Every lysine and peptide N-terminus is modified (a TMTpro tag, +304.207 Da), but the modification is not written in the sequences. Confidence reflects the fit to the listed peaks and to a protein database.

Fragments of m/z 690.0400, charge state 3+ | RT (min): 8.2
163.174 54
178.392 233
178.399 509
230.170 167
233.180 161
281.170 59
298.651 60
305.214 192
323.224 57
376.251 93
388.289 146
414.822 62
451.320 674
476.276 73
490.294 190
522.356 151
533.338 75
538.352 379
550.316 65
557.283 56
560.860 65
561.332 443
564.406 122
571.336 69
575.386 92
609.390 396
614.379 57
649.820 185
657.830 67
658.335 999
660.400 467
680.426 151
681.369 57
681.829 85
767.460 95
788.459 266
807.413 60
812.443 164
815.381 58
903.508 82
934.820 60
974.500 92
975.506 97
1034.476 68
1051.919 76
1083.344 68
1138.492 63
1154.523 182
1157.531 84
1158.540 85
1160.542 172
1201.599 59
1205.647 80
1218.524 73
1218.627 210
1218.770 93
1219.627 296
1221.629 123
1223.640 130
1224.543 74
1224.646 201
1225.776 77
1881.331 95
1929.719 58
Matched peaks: 451.320 y_1 +K; 538.352 y_2 +S; 609.390 y_3 +A; 680.426 y_4 +A; 767.460 y_5 +S; 376.251 b_1 +A; 490.294 b_2 +N; 561.332 b_3 +A; 660.400 b_4 +V; 788.459 b_5 +Q; 533.338 a_3; 305.214 cleaved tag
Proposed peptide: ANAVQNNNGNSAASK
Match confidence: 0.99
PTMs: only the fixed ones
Elemental formula: C72[13C]14H144N24[15N]4O30
Calculated mass: 2067.0954 Da
Intensity explained: 34%
Bond coverage: 10 of 14
Organism: Saccharomyces cerevisiae
Measured neutral mass: 2067.098 Da

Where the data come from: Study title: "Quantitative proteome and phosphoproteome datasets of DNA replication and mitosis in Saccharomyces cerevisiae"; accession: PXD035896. The specimen is from Saccharomyces cerevisiae. Experimental condition: strain: W303; material: cells; genotype: wild type; medium: YEPD (yeast extract, peptone, glucose); method: TMT isobaric labelling. Cleavage enzyme: trypsin. The method of fragmentation was HCD.